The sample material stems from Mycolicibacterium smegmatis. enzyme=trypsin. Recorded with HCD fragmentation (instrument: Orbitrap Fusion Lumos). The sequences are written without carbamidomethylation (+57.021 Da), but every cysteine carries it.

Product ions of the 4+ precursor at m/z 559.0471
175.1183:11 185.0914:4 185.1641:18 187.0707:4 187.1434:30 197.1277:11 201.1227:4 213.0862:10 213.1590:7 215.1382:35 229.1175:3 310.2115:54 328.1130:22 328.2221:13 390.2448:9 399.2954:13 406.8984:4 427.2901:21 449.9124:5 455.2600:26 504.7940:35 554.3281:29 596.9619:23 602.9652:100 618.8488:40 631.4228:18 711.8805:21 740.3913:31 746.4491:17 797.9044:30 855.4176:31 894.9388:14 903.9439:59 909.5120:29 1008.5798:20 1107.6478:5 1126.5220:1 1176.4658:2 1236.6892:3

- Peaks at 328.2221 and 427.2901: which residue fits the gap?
  Subtraction gives 99.0680, which matches the residue mass of valine (V) (99.0684).

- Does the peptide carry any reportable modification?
  No modifications to list.

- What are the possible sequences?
    ITIVPDDGGEEVVYDKLSKR, probability 0.99

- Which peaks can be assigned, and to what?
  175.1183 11 y1
185.0914 4 internal-PD-CO
185.1641 18 internal-IV-CO
187.0707 4 internal-GE
187.1434 30 a2
197.1277 11 b2-H2O
201.1227 4 internal-LS
213.0862 10 internal-PD
213.1590 7 internal-IV
215.1382 35 b2
229.1175 3 internal-EV
310.2115 54 b3-H2O
328.1130 22 internal-PDD
328.2221 13 b3
390.2448 9 y3
399.2954 13 a4
406.8984 4 ?
427.2901 21 b4
449.9124 5 ?
455.2600 26 y7(2+)
504.7940 35 y8(2+)
554.3281 29 y9(2+)
596.9619 23 ?
602.9652 100 y16(3+)
618.8488 40 y10(2+)
631.4228 18 y5
711.8805 21 y12(2+)
740.3913 31 y13(2+)
746.4491 17 y6
797.9044 30 y14(2+)
855.4176 31 y15(2+)
894.9388 14 y16-H2O(2+)
903.9439 59 y16(2+)
909.5120 29 y7
1008.5798 20 y8
1107.6478 5 y9
1126.5220 1 b11
1176.4658 2 ?
1236.6892 3 y10